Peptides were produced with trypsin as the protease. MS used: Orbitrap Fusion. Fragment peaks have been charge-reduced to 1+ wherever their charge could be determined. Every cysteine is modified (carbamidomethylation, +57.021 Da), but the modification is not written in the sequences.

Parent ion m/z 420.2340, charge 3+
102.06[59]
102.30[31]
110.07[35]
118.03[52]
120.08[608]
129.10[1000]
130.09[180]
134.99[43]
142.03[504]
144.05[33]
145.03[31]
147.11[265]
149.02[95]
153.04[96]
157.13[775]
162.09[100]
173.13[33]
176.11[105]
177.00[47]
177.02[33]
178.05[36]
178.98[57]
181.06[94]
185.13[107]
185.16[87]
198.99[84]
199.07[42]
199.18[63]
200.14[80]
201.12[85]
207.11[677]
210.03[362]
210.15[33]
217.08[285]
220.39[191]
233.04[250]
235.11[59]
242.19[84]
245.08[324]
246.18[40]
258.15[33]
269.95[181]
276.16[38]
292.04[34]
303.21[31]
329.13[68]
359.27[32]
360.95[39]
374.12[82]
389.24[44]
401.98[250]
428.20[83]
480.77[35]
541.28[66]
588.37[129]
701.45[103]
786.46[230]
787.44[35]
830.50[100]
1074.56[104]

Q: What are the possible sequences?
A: ALDEELAKLEK, probability 99%

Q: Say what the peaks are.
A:
y1-H2O 129.10
a2 157.13
y1 147.11
y1-NH3 130.09
y5 588.37
b2 185.13
y9 1074.56
y6 701.45
y7 830.50
internal-DEE 374.12
E immonium 102.06
y3 389.24
y2 276.16
y2-H2O 258.15

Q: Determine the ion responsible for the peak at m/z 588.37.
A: The annotation at m/z 588.37 is y5, which stands for the last 5 residues (AKLEK), charge 1+.